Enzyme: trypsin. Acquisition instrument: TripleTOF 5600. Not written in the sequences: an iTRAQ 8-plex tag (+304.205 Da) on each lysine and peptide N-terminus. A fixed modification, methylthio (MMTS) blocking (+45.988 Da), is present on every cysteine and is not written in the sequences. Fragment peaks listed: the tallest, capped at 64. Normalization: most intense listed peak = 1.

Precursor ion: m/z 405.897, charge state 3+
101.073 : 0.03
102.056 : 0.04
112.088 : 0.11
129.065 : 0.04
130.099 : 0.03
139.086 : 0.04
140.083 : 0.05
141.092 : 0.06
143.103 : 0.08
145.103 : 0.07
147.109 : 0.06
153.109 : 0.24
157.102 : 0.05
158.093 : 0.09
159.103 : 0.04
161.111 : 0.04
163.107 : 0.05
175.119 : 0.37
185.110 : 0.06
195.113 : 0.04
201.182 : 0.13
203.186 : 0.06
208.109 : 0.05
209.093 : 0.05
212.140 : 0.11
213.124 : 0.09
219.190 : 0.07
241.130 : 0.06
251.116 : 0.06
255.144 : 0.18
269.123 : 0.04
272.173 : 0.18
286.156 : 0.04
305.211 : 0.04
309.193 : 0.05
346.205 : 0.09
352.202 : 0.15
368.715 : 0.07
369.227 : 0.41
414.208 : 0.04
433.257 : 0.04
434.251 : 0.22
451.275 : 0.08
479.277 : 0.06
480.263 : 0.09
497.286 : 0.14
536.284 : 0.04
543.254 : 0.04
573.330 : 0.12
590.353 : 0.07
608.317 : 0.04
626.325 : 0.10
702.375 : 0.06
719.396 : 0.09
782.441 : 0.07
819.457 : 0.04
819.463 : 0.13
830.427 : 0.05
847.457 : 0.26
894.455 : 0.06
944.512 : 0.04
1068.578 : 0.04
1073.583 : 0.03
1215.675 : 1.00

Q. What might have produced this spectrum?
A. EREQPPR
Confidence in the match: 0.99

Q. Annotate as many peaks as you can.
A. imm. E (102.056), imm. R-NH3 (112.088), y1-NH3 (158.093), y1 (175.119), PP internal (195.113), y2-NH3 (255.144), y2 (272.173), intact tag (305.211), y3-NH3 (352.202), y3 (369.227), REQ internal (414.208), b1 (434.251), y4-NH3 (480.263), y4 (497.286), b2-NH3 (573.330), b2 (590.353), y5-H2O (608.317), y5 (626.325), b3-NH3 (702.375), b3 (719.396), y6 (782.441), a4 (819.463), b4-NH3 (830.427), b4 (847.457), b5 (944.512), precursor (1215.675)